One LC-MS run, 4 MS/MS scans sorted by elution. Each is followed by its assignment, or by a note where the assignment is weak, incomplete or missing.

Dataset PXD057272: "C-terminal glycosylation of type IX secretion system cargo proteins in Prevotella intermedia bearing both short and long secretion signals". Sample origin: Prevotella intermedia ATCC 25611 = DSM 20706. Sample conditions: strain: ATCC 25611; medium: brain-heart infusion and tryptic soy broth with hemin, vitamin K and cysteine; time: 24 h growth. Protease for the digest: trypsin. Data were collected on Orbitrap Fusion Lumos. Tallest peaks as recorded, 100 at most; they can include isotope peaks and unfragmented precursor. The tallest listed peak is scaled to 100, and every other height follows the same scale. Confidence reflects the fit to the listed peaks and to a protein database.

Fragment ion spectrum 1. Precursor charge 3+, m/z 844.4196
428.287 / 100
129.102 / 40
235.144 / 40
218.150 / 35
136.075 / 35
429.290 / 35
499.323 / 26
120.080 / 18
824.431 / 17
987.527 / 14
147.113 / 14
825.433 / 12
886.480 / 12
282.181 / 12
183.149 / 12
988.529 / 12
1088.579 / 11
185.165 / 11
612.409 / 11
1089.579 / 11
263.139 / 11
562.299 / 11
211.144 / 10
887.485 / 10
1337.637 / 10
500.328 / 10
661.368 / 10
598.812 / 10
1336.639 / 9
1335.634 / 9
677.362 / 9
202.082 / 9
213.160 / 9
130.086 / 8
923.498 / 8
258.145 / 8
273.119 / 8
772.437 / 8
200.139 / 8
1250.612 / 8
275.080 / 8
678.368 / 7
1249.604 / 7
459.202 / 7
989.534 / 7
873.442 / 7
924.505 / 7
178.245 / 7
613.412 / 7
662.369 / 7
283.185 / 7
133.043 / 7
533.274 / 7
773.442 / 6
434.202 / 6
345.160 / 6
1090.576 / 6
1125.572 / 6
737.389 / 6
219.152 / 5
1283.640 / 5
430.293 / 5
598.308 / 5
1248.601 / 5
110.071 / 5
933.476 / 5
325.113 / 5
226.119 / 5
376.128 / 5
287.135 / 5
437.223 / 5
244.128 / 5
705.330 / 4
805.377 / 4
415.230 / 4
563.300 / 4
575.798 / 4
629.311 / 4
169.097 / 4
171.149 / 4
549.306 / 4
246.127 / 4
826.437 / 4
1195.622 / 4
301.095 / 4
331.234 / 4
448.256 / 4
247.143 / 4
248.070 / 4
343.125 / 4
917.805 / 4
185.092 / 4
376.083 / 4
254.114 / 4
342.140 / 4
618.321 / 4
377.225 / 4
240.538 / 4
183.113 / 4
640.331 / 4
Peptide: YVKGTQFVSNASC[+57.0215]TTNC[+57.0215]LAPIAK with an M+1 precursor, confident, 99%
Bond coverage: 18 of 22 | Measured neutral mass: 2530.237 Da (M+1 peak) | Stretches of unproven order: Y1-V2, K3-G4, S9-A11
What each peak is: 120.080 = Imm-F | 129.102 = y1-H2O+ | 130.086 = y1-NH3+ | 133.043 = Imm-C(cam) | 136.075 = Imm-Y | 147.113 = y1+ | 169.097 = int. AP | 183.149 = int. PI-CO | 200.139 = y2-H2O+ | 202.082 = int. SN | 211.144 = int. PI | 218.150 = y2+ | 219.152 = y2+ M+1 | 235.144 = a2+ | 247.143 = int. FV | 248.070 = int. SC[+57.0215] | 263.139 = b2+ | 273.119 = int. SNA | 275.080 = int. NC[+57.0215] | 282.181 = int. LAP | 287.135 = int. GTQ | 331.234 = y3+ | 345.160 = int. C[+57.0215]LA | 376.128 = int. TNC[+57.0215] | 415.230 = int. KGTQ | 428.287 = y4+ | 429.290 = y4+ M+1 | 430.293 = y4+ M+2 | 434.202 = int. GTQF | 448.256 = b4+ | 459.202 = int. NC[+57.0215]LA | 499.323 = y5+ | 500.328 = y5+ M+1 | 549.306 = b5+ | 598.308 = b11++ | 598.812 = b11++ M+1 | 612.409 = y6+ | 613.412 = y6+ M+1 | 677.362 = b6+ | 678.368 = b6+ M+1 | 772.437 = y7+ | 773.442 = y7+ M+1 | 824.431 = b7+ | 825.433 = b7+ M+1 | 826.437 = b7+ M+2 | 886.480 = y8+ | 887.485 = y8+ M+1 | 923.498 = b8+ | 924.505 = b8+ M+1 | 987.527 = y9+ | 988.529 = y9+ M+1 | 989.534 = y9+ M+2 | 1088.579 = y10+ | 1089.579 = y10+ M+1 | 1090.576 = y10+ M+2 | 1195.622 = b11+ | 1248.601 = y11+ | 1249.604 = y11+ M+1 | 1250.612 = y11+ M+2 | 1335.634 = y12+ | 1336.639 = y12+ M+1 | 1337.637 = y12+ M+2

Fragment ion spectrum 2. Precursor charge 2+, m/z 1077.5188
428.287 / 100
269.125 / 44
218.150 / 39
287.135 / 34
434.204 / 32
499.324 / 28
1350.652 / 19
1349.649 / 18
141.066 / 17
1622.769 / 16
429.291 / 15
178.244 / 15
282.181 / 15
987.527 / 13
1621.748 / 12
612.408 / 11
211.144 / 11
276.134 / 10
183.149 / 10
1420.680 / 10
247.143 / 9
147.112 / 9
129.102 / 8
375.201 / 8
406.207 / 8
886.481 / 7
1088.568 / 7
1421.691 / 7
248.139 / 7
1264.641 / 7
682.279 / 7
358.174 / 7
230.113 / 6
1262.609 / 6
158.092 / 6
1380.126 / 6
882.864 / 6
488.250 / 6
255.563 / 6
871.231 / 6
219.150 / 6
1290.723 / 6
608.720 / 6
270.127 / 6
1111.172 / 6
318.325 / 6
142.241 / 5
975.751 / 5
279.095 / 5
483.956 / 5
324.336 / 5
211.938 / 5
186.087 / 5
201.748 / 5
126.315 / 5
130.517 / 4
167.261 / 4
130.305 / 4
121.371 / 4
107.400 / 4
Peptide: GTQFVSNASC[+71.0371]TTNC[+57.0215]LAPIAK, fairly confident, 90%
Bond coverage: 14 of 19 | Measured neutral mass: 2153.023 Da | Stretches of unproven order: G1-Q3, S6-N7, N13-C14, P17-I18
What each peak is: 129.102 = y1-H2O+ | 141.066 = b2-H2O+ | 147.112 = y1+ | 158.092 = int. NA-CO | 183.149 = int. PI-CO | 186.087 = int. NA | 211.144 = int. PI | 218.150 = y2+ | 219.150 = int. FV-CO | 230.113 = int. TQ | 247.143 = int. FV | 248.139 = int. QF-CO | 269.125 = b3-H2O+ | 270.127 = b3-H2O+ M+1 | 276.134 = int. QF | 282.181 = int. LAP | 287.135 = b3+ | 375.201 = int. QFV | 406.207 = a4+ | 428.287 = y4+ | 429.291 = y4+ M+1 | 434.204 = b4+ | 499.324 = y5+ | 612.408 = y6+ | 886.481 = y8+ | 987.527 = y9+ | 1088.568 = y10+ | 1262.609 = y11+ | 1349.649 = y12+ | 1350.652 = y12+ M+1 | 1420.680 = y13+ | 1421.691 = y13+ M+1 | 1621.748 = y15+

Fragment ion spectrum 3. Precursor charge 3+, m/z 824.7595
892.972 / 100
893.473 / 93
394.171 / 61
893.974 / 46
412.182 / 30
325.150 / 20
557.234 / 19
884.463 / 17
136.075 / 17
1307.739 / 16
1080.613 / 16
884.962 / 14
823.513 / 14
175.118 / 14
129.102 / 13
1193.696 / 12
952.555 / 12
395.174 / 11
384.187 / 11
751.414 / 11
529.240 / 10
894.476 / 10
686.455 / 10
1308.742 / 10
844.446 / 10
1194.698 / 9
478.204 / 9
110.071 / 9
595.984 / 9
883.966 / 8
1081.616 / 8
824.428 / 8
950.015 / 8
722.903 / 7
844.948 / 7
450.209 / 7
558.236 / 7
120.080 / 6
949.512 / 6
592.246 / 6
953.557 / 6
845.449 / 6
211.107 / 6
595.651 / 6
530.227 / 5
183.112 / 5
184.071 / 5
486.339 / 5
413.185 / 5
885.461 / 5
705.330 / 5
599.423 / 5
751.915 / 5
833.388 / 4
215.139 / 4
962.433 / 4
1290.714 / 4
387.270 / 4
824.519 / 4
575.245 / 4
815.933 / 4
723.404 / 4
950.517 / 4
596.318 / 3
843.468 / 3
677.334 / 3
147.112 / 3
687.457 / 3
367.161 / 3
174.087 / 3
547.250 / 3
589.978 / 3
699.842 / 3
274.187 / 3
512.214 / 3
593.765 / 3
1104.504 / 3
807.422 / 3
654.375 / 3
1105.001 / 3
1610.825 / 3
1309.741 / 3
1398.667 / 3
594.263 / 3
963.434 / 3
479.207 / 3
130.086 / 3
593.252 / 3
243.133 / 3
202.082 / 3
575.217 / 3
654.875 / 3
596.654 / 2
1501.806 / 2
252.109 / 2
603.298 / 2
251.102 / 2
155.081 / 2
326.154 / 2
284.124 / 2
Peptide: [-18.0106]-EVNSYIPGEGHNLQEHSIVLVR, leaning, 75%
Measured neutral mass: 2471.257 Da
What each peak is: 110.071 = Imm-H | 136.075 = Imm-Y | 155.081 = int. PG | 174.087 = int. NS-CO | 175.118 = y1+ | 183.112 = a2+ | 184.071 = int. NS-H2O | 202.082 = int. NS | 211.107 = b2+ | 251.102 = int. SY | 252.109 = int. HN | 274.187 = y2+ | 284.124 = int. PGE | 325.150 = b3+ | 326.154 = b3+ M+1 | 384.187 = a4+ | 387.270 = y3+ | 394.171 = b4-H2O+ | 395.174 = b4-H2O+ M+1 | 412.182 = b4+ | 413.185 = b4+ M+1 | 478.204 = int. PGEGH | 479.207 = int. PGEGH M+1 | 486.339 = y4+ | 547.250 = a5+ | 557.234 = b5-H2O+ | 558.236 = b5-H2O+ M+1 | 575.245 = b5+ | 592.246 = int. PGEGHN | 593.252 = int. PGEGHN M+1 | 599.423 = y5+ | 654.375 = y11++ | 654.875 = y11++ M+1 | 686.455 = y6+ | 687.457 = y6+ M+1 | 722.903 = y12++ | 723.404 = y12++ M+1 | 751.414 = y13++ | 751.915 = y13++ M+1 | 807.422 = y14-NH3++ | 815.933 = y14++ | 844.446 = y15++ | 844.948 = y15++ M+1 | 845.449 = y15++ M+2 | 883.966 = y16-H2O++ | 884.463 = y16-NH3++ | 884.962 = y16-NH3++ M+1 | 885.461 = y16-NH3++ M+2 | 892.972 = y16++ | 893.473 = y16++ M+1 | 893.974 = y16++ M+2 | 894.476 = y16++ M+3 | 949.512 = y17++ | 950.015 = y17++ M+1 | 950.517 = y17++ M+2 | 952.555 = y8+ | 953.557 = y8+ M+1 | 1080.613 = y9+ | 1081.616 = y9+ M+1 | 1193.696 = y10+ | 1194.698 = y10+ M+1 | 1290.714 = y11-NH3+ | 1307.739 = y11+ | 1308.742 = y11+ M+1 | 1309.741 = y11+ M+2

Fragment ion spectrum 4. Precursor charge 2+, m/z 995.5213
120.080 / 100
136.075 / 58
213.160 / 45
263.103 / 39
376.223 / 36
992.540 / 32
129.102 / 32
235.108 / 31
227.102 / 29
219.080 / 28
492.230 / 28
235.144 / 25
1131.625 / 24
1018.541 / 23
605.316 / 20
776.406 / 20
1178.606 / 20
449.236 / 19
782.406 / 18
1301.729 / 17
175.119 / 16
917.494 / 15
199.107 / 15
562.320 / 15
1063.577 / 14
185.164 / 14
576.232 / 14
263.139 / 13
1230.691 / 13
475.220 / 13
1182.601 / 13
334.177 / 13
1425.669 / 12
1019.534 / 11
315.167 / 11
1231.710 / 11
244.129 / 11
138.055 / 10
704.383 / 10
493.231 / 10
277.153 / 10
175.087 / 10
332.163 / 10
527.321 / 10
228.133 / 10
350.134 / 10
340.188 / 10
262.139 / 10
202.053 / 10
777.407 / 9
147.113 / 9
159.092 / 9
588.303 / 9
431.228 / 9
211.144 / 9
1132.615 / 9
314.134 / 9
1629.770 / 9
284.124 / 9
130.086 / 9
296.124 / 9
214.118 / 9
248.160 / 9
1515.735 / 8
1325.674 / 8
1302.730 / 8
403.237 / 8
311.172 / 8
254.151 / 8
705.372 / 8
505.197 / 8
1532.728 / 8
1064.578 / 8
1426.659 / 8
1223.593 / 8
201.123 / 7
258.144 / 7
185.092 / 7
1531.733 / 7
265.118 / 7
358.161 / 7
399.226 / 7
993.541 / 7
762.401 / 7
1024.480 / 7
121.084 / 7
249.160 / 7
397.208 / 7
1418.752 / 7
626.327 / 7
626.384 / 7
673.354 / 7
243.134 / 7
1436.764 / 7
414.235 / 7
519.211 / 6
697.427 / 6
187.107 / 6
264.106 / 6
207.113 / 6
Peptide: AM[+15.9949]LEDIAVLTGGVVISE[+14.0157]DK, fairly confident, 85%
Bond coverage: 13 of 18 | Measured neutral mass: 1989.028 Da | Stretches of unproven order: A1-M2, E4-D5, G11-V13, S16-E17
What each peak is: 129.102 = y1-H2O+ | 130.086 = y1-NH3+ | 147.113 = y1+ | 219.080 = b2+ | 244.129 = y2-H2O+ | 262.139 = y2+ | 332.163 = b3+ | 397.208 = b4-CH4SO+ | 492.230 = y4+ | 493.231 = y4+ M+1 | 576.232 = b5+ | 605.316 = y5+ | 704.383 = y6+ | 917.494 = y9+ | 1018.541 = y10+ | 1131.625 = y11+ | 1230.691 = y12+ | 1301.729 = y13+ | 1302.730 = y13+ M+1